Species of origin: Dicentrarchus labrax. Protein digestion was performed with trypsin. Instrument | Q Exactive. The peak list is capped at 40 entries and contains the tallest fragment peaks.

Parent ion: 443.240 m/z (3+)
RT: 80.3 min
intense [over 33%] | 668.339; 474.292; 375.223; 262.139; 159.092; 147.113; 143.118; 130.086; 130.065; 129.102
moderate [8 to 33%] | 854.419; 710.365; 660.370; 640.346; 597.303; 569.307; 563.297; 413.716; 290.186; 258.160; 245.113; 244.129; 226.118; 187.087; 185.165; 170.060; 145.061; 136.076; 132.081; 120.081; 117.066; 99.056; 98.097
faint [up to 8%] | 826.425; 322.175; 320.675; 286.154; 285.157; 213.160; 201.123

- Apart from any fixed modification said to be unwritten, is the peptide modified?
  Nope.

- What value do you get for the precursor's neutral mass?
  That works out to 1326.698 Da: (m/z − 1.00728) × 3.

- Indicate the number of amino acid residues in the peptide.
  The peptide is 11 residues long.

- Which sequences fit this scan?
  {"SSFKFAWVLDK": "99%"}

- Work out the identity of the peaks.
  159.09 W immonium; 262.14 y2; 375.22 y3; 147.11 y1; 668.34 b6; 474.29 y4; 129.10 y1-H2O; 130.09 y1-NH3; 120.08 F immonium; 597.30 b5; 854.42 b7; 244.13 y2-H2O; 660.37 y5; 258.16 internal WV-CO; 185.17 internal VL-CO; 640.35 a6; 245.11 y2-NH3; 569.31 a5; 826.43 a7; 286.15 internal WV; 322.18 y5-NH3++; 213.16 internal VL

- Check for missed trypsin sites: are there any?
  1, after K4.

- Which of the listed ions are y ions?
  y1, y2, y3, y4 and y5.

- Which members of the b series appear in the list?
  b5, b6 and b7.

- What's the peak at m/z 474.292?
  The ion at m/z 474.292 is y4, corresponding to the last 4 residues (VLDK), charge 1+.